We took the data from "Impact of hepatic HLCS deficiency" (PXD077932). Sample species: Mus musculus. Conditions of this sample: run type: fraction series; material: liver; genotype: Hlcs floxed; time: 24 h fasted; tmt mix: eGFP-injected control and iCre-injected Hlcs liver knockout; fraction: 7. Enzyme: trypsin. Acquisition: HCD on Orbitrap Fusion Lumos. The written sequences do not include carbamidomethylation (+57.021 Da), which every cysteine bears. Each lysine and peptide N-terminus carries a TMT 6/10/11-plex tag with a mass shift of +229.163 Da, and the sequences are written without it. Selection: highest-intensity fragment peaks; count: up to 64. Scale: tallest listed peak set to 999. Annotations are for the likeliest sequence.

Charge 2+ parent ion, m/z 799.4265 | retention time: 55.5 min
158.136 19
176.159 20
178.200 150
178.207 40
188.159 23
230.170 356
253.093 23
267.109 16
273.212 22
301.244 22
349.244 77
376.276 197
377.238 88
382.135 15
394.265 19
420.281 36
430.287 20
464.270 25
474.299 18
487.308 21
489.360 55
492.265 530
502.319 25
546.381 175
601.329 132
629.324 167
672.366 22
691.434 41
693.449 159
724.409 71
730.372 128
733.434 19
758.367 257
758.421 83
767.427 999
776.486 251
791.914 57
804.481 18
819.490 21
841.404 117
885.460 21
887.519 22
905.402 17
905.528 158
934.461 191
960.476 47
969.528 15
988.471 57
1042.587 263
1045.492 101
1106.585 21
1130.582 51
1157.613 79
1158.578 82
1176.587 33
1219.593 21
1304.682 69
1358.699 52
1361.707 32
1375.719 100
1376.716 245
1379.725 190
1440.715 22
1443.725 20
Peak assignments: 376.276 (y1), 489.360 (y2), 546.381 (y3), 693.449 (y4), 969.528 (y6), 1106.585 (y7), 377.238 (b1), 492.265 (b2), 629.324 (b3), 758.367 (b4), 905.402 (b5), 776.486 (y5-CH4SO), 905.528 (y6-CH4SO), 1042.587 (y7-CH4SO), 1157.613 (y8-CH4SO), 841.404 (b5-CH4SO), 988.471 (b6-CH4SO), 1045.492 (b7-CH4SO), 1158.578 (b8-CH4SO), 349.244 (a1), 464.270 (a2), 601.329 (a3), 730.372 (a4), 767.427 (prec-CH4SO²⁺), 382.135 (internal DHE), 230.170 (whole tag)
Sequence: FDHEM[Oxidation]FGLK (prob. 0.99)
PTMs: oxidation on M5
Theoretical neutral mass: 1596.8376 Da
Precursor error: +0.5 ppm
Bond coverage: 8 of 8
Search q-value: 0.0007
Observed mass: 1596.838 Da
Order not shown by the fragments: none